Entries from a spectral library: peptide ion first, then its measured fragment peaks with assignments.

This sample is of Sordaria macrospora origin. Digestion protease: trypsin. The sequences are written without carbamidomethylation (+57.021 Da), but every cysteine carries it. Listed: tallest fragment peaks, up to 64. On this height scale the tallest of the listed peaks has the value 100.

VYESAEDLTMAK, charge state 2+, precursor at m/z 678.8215
1257.564: 12 <y11>
1094.498: 70 <y10>
1076.493: 20 <y10-18>
1016.523: 2
965.458: 67 <y9>
947.440: 5 <y9-18>
929.468: 2
901.496: 1
878.432: 20 <y8>
859.348: 2
807.389: 19 <y7>
789.372: 2 <y7-18>
746.293: 1
728.310: 6
710.296: 1
617.276: 2
599.261: 2
563.327: 11 <y5>
545.311: 1 <y5-18>
514.170: 3
451.190: 1
450.236: 17 <y4>
441.198: 2
433.173: 2
403.143: 2 <int. SAED>
392.181: 5 <b3>
380.146: 2 <int. YES>
362.135: 2 <int. YES-18>
349.190: 12 <y3>
328.169: 1
293.112: 12 <int. YE>
288.121: 1
270.107: 2
265.118: 14 <int. YE-28>
263.139: 38 <b2>
235.144: 100 <a2>
218.149: 6 <y2>
147.113: 5 <y1>
136.075: 80 <imm Y>
129.102: 3 <y1-18>
126.493: 1
126.466: 1
102.055: 3 <imm E>
Confidence in the match: 99%